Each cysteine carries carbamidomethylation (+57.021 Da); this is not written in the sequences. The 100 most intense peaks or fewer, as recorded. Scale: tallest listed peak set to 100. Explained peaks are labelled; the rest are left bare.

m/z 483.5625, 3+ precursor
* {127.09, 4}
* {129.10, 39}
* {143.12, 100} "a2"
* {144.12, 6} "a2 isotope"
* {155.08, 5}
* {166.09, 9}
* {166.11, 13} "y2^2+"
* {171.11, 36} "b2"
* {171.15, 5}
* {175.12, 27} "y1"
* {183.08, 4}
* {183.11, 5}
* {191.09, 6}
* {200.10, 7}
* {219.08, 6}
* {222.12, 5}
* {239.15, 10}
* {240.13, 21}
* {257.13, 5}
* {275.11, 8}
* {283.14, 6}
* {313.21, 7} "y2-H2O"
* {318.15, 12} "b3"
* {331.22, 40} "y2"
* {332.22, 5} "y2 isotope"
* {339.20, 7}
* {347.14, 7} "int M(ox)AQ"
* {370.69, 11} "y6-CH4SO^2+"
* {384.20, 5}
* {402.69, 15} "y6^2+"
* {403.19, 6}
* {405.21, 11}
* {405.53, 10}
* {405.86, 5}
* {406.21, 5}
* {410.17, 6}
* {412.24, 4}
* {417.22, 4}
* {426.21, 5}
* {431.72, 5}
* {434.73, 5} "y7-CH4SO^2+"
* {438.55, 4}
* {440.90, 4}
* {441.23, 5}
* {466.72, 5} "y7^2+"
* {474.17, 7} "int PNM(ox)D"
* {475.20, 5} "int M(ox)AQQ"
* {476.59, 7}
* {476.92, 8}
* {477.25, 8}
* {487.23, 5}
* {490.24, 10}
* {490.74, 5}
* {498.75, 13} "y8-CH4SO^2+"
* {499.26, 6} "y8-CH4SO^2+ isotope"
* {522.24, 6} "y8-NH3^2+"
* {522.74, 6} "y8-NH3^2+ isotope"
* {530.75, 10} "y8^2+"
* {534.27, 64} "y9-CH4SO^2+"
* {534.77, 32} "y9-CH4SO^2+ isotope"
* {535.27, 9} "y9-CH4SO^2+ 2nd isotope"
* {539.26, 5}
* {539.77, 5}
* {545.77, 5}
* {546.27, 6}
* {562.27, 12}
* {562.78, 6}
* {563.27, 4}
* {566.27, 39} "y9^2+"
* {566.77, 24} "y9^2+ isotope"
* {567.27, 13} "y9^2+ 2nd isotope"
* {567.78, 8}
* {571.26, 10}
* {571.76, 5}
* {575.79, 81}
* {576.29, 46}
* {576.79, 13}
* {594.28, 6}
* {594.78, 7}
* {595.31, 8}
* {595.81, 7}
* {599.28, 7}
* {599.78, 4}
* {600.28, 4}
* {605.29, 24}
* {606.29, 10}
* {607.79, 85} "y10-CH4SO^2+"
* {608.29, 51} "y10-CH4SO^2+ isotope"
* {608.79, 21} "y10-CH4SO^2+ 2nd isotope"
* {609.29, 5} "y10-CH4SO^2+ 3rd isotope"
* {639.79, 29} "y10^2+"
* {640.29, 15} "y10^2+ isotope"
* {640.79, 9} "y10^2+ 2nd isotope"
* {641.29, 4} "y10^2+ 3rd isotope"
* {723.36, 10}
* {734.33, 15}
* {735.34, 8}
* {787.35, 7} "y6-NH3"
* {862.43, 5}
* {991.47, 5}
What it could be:
- AVM(ox)AQQPNM(ox)DRR (very high, 99%)
PTMs: oxidation on M3 and oxidation on M9
Elemental formula: C56H97N21O20S2
Theoretical neutral mass: 1447.6660 Da
Explained intensity: 56%
Backbone bonds with an ion: 7 of 11
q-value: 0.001
Protein match: Nonsense-mediated mRNA decay factor SMG7 (Smg7, Q5RJH6)
Stretches of unproven order: A1-V2, P7-D10
Another precursor seems to contribute: QKVVEKEAETER (3+, m/z 482.59): y3 405.21, y5 605.29, y6 734.33, y7 862.43, y8 991.47

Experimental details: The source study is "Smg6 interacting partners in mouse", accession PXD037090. This sample is of Mus musculus origin. Adult mouse testis lysate in nondenaturing buffer; IP with anti-SMG6, anti-SMG7 or rabbit IgG on Dynabeads Protein G; washed; nanoLC (C18, 30 min gradient) Orbitrap MS with HCD data-dependent acquisition. Proteins were subjected to digestion with trypsin. The instrument in this experiment was LTQ Orbitrap Elite; ions were fragmented by HCD.